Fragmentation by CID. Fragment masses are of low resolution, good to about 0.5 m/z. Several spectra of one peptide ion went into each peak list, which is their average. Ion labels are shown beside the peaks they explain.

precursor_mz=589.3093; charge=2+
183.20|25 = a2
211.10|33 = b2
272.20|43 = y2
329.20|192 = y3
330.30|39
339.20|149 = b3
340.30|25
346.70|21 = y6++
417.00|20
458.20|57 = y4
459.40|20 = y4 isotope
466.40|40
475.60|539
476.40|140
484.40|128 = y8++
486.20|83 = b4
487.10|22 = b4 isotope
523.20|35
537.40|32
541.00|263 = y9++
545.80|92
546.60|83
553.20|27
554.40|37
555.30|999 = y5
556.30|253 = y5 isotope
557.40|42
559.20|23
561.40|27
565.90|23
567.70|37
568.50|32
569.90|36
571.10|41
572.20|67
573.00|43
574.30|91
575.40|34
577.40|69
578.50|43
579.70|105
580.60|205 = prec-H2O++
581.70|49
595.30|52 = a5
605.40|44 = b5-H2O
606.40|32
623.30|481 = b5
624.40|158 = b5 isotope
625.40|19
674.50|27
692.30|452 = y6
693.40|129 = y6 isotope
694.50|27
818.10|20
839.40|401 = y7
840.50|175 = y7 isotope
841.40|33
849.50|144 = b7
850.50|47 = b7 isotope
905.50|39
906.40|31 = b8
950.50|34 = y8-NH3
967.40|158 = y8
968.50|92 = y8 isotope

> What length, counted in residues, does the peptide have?
Residue count: 10.

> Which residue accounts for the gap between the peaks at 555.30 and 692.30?
Measured gap 137.00 versus residue mass 137.06: a match to histidine (H).

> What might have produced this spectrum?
{"PLQFHPEGPR": "99%"}

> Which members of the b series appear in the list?
b2, b3, b4, b5, b7 and b8.

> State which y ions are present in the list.
y2, y3, y4, y5, y6, y7, y8 and y9.